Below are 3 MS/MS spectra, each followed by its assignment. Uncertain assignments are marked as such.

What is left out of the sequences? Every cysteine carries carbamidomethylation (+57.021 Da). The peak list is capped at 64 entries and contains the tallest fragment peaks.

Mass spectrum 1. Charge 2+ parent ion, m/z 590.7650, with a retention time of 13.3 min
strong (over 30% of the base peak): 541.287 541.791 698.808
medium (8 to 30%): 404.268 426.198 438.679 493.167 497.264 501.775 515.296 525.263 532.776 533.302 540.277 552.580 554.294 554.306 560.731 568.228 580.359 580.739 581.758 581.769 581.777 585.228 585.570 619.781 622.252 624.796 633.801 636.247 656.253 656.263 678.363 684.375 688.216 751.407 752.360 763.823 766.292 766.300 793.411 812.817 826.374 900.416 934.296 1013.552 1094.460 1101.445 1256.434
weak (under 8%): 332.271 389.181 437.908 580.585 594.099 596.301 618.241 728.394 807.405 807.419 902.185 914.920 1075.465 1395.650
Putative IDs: {"PGEAAVASS(+79.97)PSK": "40%", "PGEAAVASSPS(+79.97)K": "30%", "PGEAAVAS(+79.97)SPSK": "10%", "another sequence or form": "20%"}
Identified fragments for the leading candidate: {"y5": 585.23, "y6": 656.26, "y8": 826.37, "b5": 426.20, "b6": 525.26, "b7": 596.30, "y8-98": 728.39, "b9-98": 752.36, "precursor-18^2": 581.76}

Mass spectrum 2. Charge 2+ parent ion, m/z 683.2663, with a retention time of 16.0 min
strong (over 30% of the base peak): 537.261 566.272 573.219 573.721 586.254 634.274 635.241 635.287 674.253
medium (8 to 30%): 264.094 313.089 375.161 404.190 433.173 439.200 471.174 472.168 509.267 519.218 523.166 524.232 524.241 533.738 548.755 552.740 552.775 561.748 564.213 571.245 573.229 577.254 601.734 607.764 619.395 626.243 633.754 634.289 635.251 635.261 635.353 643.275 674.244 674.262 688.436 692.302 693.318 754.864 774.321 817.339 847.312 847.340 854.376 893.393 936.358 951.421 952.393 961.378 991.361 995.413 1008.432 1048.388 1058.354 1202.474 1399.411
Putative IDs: {"YGPGGSGGS(+79.97)GGYGGR": "99%"}
Identified fragments: {"y6": 566.27, "y9": 847.31, "y11": 991.36, "y12": 1048.39, "y13^2": 573.22, "y14": 1202.47, "y14^2": 601.73, "b4": 375.16, "b6": 519.22, "y7-98": 635.29, "y8-98": 692.30, "y11-98": 893.39, "y13-98^2": 524.23, "y13-18^2": 564.21, "y14-98^2": 552.74, "precursor-98^2": 634.27, "precursor-18^2": 674.26, "y13^2+i": 573.72}

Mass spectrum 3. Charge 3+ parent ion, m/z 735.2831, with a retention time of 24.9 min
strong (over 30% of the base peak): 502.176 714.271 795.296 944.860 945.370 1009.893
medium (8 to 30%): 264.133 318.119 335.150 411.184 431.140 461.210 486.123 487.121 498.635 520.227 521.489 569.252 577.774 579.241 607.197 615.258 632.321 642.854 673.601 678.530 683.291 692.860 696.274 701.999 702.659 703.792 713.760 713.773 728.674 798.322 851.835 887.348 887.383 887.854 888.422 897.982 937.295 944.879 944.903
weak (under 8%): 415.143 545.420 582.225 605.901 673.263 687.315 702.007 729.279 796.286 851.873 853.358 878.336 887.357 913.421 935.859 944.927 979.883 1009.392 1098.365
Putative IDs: {"DAEDAIYGRN(+0.98)GY(+79.97)DYGQCR": "85%", "another sequence or form": "15%"}
Identified fragments: {"y2": 335.15, "y4": 520.23, "y5": 683.29, "y6": 798.32, "y8": 1098.37, "y9^2": 607.20, "y11^2": 713.76, "y12^2": 795.30, "y13^2": 851.84, "y14^2": 887.36, "y15^2": 944.88, "y16^2": 1009.39, "y16^3": 673.26, "b4": 431.14, "b5": 502.18, "b6": 615.26, "y2-17": 318.12, "y14-18^2": 878.34, "y15-18^2": 935.86, "precursor-18^3": 729.28, "y16^3+i": 673.60}

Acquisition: Sample organism: Homo sapiens. Recorded for this sample: strain: HEK293T; material: cell lysate; extract: TiO2 phosphopeptide enrichment. Digestion of the proteins employed trypsin.